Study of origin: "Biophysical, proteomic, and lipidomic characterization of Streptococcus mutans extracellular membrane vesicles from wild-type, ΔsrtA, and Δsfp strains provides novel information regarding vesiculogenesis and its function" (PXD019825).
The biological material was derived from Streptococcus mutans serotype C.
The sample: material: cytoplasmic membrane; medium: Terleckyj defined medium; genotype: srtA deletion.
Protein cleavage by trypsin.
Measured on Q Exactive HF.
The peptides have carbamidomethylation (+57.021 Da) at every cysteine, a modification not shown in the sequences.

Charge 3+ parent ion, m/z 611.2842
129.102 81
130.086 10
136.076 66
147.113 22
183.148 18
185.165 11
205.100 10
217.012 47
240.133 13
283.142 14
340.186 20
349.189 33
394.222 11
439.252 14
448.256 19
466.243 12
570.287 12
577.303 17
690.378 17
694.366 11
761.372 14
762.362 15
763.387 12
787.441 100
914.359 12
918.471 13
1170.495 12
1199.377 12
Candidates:
- EKYFEGCMPIEVMAK	0.99
Molecular formula: C81H126N18O24S3 | Precursor mass error: -2.6 ppm | Share of listed intensity explained: 69% | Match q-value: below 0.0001 | From protein: Methylenetetrahydrofolate--tRNA-(uracil-5-)-methyltransferase TrmFO (trmFO, P05428) | Residues: 221-235 | Organism: Streptococcus mutans | Order not fixed by the main ion series: E1-C7, M13-A14
Peaks accounted for:
ion	m/z
y7	787.441
y1-H2O	129.102
immonium Y	136.076
y3	349.189
y1	147.113
internal PIE	340.186
y4	448.256
y5	577.303
y6	690.378
internal PIEV	439.252
b2-H2O	240.133
y8	918.471
b7	914.359
y7 2+	394.222
y1-NH3	130.086